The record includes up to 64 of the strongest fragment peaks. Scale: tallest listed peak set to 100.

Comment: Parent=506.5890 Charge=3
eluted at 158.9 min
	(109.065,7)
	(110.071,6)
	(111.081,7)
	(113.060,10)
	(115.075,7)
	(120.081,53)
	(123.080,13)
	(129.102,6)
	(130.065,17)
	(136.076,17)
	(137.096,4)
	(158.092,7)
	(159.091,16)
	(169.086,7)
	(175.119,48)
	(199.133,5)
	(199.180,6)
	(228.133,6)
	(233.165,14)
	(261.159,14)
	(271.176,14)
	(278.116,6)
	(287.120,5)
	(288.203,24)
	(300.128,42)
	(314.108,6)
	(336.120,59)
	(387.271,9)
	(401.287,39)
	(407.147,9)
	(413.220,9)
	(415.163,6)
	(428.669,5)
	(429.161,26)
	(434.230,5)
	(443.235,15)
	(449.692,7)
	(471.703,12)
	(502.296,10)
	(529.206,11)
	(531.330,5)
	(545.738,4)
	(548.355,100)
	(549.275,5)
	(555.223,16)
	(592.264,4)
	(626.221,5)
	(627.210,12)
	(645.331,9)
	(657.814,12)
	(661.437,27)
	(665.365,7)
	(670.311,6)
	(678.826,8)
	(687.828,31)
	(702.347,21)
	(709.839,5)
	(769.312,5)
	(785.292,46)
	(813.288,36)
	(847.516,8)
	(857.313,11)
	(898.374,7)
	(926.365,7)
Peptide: VGYTPDWIFLLR + a potassium ion in place of a proton (+37.956 Da) (site open)
ID confidence: fairly high, 90%
Measured neutral mass: 1516.745 Da
Explained peaks:
175.119: y1+
288.203: y2+
401.287: y3+
548.355: y4+
661.437: y5+
847.516: y6+
549.275: y8++
709.839: y11++
857.313: b7+
158.092: y1-NH3+
271.176: y2-NH3+
531.330: y4-NH3+
129.102: a2+
120.081: Imm-F
136.076: Imm-Y
159.091: Imm-W

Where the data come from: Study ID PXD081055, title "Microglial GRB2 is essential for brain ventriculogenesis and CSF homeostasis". Taxonomy: Mus musculus. Recorded for this sample: material: whole brain; genotype: microglia-specific Grb2 knockout (Cx3cr1-Cre Grb2 fl/fl); health: hydrocephalus. Protein digestion was performed with trypsin. Mass spectrometer: Q Exactive Plus. Fragmentation method: HCD.